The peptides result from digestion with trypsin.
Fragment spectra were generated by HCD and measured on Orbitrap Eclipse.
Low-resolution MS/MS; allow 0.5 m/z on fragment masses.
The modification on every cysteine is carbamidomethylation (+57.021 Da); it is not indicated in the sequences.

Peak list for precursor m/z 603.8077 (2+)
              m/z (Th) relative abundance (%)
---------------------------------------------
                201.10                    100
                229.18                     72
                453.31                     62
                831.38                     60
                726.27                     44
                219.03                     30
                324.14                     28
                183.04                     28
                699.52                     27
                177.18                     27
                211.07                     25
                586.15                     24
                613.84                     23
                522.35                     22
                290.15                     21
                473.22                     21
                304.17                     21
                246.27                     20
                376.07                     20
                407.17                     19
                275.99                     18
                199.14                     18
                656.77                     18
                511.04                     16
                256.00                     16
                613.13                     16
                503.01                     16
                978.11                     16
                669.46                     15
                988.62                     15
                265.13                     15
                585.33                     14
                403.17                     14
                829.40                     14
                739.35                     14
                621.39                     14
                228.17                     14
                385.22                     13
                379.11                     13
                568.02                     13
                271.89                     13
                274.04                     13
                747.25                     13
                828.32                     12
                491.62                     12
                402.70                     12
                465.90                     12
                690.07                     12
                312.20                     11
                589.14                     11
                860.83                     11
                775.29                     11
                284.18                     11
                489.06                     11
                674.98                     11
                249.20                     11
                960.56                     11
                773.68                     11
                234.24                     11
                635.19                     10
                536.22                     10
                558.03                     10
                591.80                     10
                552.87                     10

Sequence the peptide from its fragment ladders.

For the precursor at m/z 603.8077 in charge state 2+, the neutral mass is 1205.601 Da.

Reading the y ions from the C-terminus, with water plus a proton (19.018) as the start:
y2 219.03: +200.01 = maybe A + E, or L/I + S, or T + V; order not shown
y3 379.11: +160.08 = C(+57.02)
y5 621.39: +242.28 = maybe E + L/I, or K/Q + N; order not shown
y7 831.38: +209.99 = maybe L/I + P; order not shown
The whole peptide (MH+) lies 375.23 above the last y ion, matching an open gap

For the b series, read from the N-terminus and start from a proton (1.007):
b2 229.18: +228.17 = maybe D + L/I, or E + V, or M + P, or N + N; order not shown
b3 376.07: +146.89 = F
b4 473.22: +97.15 = P
b5 586.15: +112.93 = L/I
b6 699.52: +113.37 = L/I
b7 828.32: +128.80 = E
b8 988.62: +160.30 = C(+57.02)
Remainder from the last b ion to MH+ minus water: 199.98 = maybe A + E, or L/I + S, or T + V; order not shown

Combined: {228.17}FPLLEC{200.01}. These steps give only the mass of each gap. L = Leu or Ile.

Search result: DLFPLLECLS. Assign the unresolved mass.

Gap 228.17 -> DL (228.111)
Gap 200.01 -> LS (200.116)
The peptide's calculated mass is 1205.600 Da.

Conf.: 99%
Explained peaks: 219.03 (y2 +LS) | 379.11 (y3 +C) | 621.39 (y5 +LE) | 831.38 (y7 +PL) | 229.18 (b2 +DL) | 376.07 (b3 +F) | 473.22 (b4 +P) | 586.15 (b5 +L) | 699.52 (b6 +L) | 828.32 (b7 +E) | 988.62 (b8 +C) | 211.07 (b2-H2O) | 201.10 (a2)